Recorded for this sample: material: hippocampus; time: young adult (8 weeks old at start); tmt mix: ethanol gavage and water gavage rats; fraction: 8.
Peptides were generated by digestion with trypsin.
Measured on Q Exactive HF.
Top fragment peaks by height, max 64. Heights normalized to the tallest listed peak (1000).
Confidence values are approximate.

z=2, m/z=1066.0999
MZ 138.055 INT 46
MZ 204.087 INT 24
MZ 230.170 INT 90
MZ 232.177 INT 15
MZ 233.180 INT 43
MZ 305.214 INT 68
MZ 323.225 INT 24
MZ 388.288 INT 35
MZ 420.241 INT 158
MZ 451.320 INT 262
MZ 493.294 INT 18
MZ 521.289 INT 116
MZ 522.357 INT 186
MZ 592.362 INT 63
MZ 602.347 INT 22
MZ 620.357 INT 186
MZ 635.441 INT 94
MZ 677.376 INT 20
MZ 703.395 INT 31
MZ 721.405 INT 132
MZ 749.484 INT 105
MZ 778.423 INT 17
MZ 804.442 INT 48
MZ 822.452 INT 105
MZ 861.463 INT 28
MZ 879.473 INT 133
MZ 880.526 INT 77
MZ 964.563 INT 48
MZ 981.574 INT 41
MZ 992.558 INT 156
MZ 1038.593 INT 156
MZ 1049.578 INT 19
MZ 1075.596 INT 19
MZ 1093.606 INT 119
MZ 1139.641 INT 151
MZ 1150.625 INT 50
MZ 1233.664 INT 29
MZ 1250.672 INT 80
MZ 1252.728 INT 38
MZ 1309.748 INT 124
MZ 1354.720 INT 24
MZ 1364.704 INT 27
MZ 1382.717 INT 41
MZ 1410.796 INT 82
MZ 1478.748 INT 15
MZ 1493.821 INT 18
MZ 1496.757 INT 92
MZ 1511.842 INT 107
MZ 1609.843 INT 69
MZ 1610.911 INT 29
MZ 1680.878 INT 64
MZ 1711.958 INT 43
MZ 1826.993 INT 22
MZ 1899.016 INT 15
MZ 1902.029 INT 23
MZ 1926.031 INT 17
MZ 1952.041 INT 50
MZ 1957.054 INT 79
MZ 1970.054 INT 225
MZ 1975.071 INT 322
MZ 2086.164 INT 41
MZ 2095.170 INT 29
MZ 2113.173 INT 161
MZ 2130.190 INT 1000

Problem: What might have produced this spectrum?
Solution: [TMTpro]-DTVTTGLTGTMNLAK[TMTpro] (secure)

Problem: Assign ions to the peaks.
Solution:
305.214 → whole tag
420.241 → b(1)
451.320 → y(1)
493.294 → a(2)
521.289 → b(2)
522.357 → y(2)
592.362 → a(3)
602.347 → b(3)-H2O
620.357 → b(3)
635.441 → y(3)
703.395 → b(4)-H2O
721.405 → b(4)
749.484 → y(4)
804.442 → b(5)-H2O
822.452 → b(5)
861.463 → b(6)-H2O
879.473 → b(6)
880.526 → y(5)
964.563 → a(7)
981.574 → y(6)
992.558 → b(7)
1038.593 → y(7)
1075.596 → b(8)-H2O
1093.606 → b(8)
1139.641 → y(8)
1150.625 → b(9)
1233.664 → b(10)-H2O
1252.728 → y(9)
1309.748 → y(10)
1354.720 → a(11)
1364.704 → b(11)-H2O
1382.717 → b(11)
1410.796 → y(11)
1478.748 → b(12)-H2O
1493.821 → y(12)-H2O
1496.757 → b(12)
1511.842 → y(12)
1609.843 → b(13)
1610.911 → y(13)
1680.878 → b(14)
1711.958 → y(14)

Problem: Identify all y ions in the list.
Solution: y1, y2, y3, y4, y5, y6, y7, y8, y9, y10, y11, y12, y13 and y14.

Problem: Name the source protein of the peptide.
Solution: Perilipin 4 (Plin4, M0R7S5), residues 197 to 211; the same sequence is also encoded elsewhere (other genes: 1).

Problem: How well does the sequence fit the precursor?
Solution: The error is 0.0 ppm relative to the theoretical m/z of 1066.0999.

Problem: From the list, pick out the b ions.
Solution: b1, b2, b3, b4, b5, b6, b7, b8, b9, b11, b12, b13 and b14.